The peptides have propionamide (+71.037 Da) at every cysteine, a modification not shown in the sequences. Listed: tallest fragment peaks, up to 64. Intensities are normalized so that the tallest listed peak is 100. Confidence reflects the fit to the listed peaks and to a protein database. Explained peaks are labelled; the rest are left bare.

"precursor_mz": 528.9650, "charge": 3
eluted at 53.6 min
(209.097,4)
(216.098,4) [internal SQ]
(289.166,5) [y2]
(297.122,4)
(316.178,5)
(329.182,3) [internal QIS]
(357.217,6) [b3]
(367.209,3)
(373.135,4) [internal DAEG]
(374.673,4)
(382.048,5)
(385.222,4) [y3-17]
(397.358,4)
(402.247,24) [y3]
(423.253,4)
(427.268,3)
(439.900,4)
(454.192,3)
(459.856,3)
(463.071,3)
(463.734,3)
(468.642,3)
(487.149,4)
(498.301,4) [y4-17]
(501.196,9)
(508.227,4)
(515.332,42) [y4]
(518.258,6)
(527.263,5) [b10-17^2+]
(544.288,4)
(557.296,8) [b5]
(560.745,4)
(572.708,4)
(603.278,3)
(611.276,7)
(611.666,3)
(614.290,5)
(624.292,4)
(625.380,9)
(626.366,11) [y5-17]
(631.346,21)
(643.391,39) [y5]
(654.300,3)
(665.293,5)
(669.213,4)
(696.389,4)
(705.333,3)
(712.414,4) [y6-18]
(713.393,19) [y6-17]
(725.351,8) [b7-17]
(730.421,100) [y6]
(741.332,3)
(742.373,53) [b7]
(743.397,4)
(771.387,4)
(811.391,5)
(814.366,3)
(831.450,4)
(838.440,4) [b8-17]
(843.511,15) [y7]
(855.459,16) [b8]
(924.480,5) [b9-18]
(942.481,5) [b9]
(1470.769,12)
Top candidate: IKDAEGQISQLLNR
How sure: 99%
Molecular formula: C67H117N21O23
Monoisotopic mass: 1583.8631 Da
Precursor mass error: +6.3 ppm
Explained intensity: 66%
Taxon: Homo sapiens
Order not fixed by the main ion series: I1-D3, A4-E5, G6-Q7, N13-R14

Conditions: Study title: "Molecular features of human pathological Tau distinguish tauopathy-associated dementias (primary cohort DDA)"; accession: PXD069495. The sample is from Homo sapiens. Sample details: material: cerebral cortex; clinical group: Alzheimer disease; extract: sarkosyl-insoluble fraction. The enzyme used for digestion was trypsin. The mass spectrometer used for acquisition was timsTOF Pro.